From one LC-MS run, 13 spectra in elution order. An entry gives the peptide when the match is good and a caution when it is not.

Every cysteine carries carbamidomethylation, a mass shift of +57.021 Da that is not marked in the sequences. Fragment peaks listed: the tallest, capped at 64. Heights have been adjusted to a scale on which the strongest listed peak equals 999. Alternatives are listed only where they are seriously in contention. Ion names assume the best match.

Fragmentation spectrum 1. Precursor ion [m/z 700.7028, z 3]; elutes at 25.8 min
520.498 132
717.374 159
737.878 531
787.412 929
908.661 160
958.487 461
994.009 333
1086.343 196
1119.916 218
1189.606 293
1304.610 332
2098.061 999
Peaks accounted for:
1189.61	y11
737.88	y14++ +AVD
787.41	y15++ +V
958.49	y18++ +ENV
994.01	y19++ +A
Leading candidate: IAENVVAVDGEKEKGGDLEK 0.90

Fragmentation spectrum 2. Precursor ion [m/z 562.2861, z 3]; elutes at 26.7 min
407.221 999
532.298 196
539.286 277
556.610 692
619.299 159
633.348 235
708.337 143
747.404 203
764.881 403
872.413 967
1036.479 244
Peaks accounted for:
407.22	y6++
708.34	y12++
764.88	y13++ +L
872.41	b8
532.30	y4-NH3
633.35	y5-NH3
556.61	prec-NH3+++
Leading candidate: RLTEEAGDYTAFRR 0.60; else another sequence or form 0.40

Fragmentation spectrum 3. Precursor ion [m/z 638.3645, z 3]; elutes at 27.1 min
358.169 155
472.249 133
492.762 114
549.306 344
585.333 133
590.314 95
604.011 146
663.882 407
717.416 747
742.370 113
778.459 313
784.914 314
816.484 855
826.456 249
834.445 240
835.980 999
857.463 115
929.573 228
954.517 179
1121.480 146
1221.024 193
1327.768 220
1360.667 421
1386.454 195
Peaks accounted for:
717.42	y7
816.48	y8 +V
929.57	y9 +L
663.88	y13++
778.46	y15++ +TK
835.98	y16++ +D
358.17	b3 +NKD
492.76	b9++
549.31	b10++ +L
784.91	b15++
834.45	b16++ +V
590.31	b11-NH3++
Leading candidate: NKDTKPGDKLVSVADVVK 0.90

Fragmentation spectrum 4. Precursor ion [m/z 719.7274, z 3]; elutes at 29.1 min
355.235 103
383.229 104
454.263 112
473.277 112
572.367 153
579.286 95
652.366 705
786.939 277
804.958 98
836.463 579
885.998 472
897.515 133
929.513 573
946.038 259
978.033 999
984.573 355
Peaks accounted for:
473.28	y5
984.57	y10
786.94	y15++
836.46	y16++ +V
886.00	y17++ +V
929.51	y18++ +S
978.03	y19++ +P
652.37	y19+++
897.52	y18-CH4SO++
946.04	y19-CH4SO++
383.23	internal PSVV
Leading candidate: TTPSVVAM[Oxidation]NQKGELLVGTPAK 0.90

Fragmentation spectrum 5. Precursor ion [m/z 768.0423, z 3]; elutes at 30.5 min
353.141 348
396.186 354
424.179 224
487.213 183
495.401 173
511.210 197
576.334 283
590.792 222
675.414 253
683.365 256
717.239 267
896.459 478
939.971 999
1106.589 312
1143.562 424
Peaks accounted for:
576.33	y5
675.41	y6 +V
896.46	y17++
939.97	y18++ +S
353.14	b4
424.18	b5 +A
511.21	b6 +S
396.19	a5
Leading candidate: [Gln->pyro-Glu]-QSGPASAEIKSADDASEVVSDKK 0.60; else another sequence or form 0.40

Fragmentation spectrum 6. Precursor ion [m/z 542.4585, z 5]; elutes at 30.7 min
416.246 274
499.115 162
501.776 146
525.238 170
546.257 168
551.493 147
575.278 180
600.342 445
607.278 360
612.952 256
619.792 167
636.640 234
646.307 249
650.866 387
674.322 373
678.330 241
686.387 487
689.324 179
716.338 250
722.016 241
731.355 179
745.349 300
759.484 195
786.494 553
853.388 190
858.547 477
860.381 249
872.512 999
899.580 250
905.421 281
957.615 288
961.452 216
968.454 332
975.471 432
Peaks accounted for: none
Leading candidate: none found

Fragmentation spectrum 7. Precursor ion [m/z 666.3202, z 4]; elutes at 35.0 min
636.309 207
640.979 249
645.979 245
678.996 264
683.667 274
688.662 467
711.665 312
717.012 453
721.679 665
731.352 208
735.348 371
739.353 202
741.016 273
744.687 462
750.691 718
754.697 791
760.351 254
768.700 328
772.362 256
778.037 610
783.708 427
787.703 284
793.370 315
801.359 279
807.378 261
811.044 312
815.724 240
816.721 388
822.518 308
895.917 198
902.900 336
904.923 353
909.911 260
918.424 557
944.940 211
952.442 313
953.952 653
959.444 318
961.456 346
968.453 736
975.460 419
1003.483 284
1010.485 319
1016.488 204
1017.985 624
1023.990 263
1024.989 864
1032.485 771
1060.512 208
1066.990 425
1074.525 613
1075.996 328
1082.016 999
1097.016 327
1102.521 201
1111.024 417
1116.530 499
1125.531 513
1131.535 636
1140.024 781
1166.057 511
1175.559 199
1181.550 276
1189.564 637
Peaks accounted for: none
Leading candidate: no peptide assigned

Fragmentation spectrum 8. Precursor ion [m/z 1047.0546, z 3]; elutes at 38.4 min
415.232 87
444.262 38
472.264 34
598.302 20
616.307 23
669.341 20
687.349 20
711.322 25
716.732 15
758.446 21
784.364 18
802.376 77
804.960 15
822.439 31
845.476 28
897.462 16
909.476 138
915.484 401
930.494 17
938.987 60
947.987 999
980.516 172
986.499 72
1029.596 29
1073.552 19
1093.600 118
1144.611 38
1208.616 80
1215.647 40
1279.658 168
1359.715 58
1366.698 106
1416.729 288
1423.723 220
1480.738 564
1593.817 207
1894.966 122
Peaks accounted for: none
Leading candidate: none found
A peptide near this m/z would explain some peaks: VVPGFLGGSADLASSNM[Oxidation]TLLK (2+), giving y7 822.44, y8 909.48, y11 1208.62, y12 1279.66, y15 1480.74, y16 1593.82, y19 1894.97

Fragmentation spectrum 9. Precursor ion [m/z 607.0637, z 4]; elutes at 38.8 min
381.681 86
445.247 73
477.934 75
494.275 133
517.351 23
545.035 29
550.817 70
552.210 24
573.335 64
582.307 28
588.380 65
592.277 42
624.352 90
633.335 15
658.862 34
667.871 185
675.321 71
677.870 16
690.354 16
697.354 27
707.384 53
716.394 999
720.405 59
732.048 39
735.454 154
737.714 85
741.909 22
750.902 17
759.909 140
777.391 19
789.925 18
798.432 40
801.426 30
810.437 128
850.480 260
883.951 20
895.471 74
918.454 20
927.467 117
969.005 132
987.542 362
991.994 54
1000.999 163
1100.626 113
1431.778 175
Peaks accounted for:
517.35	y4
588.38	y5 +A
735.45	y6 +F
850.48	y7 +D
987.54	y8 +H
494.28	y8++
1100.63	y9 +L
550.82	y9++
624.35	y10++ +F
667.87	y11++ +S
1431.78	y12 +P
716.39	y12++
477.93	y12+++
759.91	y13++ +S
810.44	y14++ +T
883.95	y15++ +M[Oxidation]
927.47	y16++ +S
1001.00	y17++ +F
737.71	y19+++ +PI
658.86	y11-H2O++
707.38	y12-H2O++
750.90	y13-H2O++
801.43	y14-H2O++
895.47	y16-CH4SO++
918.45	y16-H2O++
969.01	y17-CH4SO++
991.99	y17-H2O++
445.25	internal PIFS
582.31	internal PSFLH
Leading candidate: DVPIFSM[Oxidation]TSPSFLHDFAITKR 0.99

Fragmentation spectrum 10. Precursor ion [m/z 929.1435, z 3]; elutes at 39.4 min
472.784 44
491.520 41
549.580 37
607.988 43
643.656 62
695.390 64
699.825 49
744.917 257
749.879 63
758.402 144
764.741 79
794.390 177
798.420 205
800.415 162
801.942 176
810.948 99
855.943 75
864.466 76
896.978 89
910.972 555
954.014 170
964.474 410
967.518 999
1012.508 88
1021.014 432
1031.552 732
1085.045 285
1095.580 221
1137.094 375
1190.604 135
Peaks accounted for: none
Leading candidate: no peptide assigned

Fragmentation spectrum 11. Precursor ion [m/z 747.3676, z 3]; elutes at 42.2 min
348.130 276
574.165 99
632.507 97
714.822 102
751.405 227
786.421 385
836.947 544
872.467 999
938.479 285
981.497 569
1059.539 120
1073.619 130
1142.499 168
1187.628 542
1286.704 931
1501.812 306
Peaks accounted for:
1187.63	y10
1286.70	y11 +V
786.42	y14++ +ADV
836.95	y15++ +T
872.47	y16++ +A
981.50	y18++ +SM
Leading candidate: DYSMATADVVDAEVRELVEK 0.90

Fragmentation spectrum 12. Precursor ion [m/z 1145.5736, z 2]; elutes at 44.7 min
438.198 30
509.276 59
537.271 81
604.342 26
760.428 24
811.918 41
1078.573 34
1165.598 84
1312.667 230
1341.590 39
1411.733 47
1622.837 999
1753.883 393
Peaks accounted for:
604.34	y6
760.43	y8 +GV
1078.57	y11 +GFN
1165.60	y12 +S
1312.67	y13 +F
1411.73	y14 +V
1622.84	y16 +PN
811.92	y16++
1753.88	y17 +M
438.20	b5
537.27	b6 +V
509.28	a6
Leading candidate: [Gln->pyro-Glu]-QTGAPVMPNVFSGFNGVTASVAR 0.90

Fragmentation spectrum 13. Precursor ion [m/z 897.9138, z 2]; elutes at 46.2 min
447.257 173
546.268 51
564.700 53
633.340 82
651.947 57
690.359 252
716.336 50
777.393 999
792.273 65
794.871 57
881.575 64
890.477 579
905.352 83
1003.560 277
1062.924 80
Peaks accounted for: none
Leading candidate: no reliable match

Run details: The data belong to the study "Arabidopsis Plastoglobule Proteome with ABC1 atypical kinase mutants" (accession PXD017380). Sample: Arabidopsis thaliana. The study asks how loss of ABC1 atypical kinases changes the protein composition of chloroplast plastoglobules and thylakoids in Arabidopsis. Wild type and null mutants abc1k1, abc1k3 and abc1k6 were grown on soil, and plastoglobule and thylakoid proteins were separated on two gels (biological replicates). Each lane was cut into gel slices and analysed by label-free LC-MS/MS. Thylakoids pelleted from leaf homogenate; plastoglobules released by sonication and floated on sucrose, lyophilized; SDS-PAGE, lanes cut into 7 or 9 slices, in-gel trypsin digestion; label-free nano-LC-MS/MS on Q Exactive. Conditions of this sample: strain: Col-0; time: 2.5 weeks growth; medium: soil, 16 hour photoperiod. Enzyme used for proteolysis: trypsin. Acquisition instrument: Q Exactive.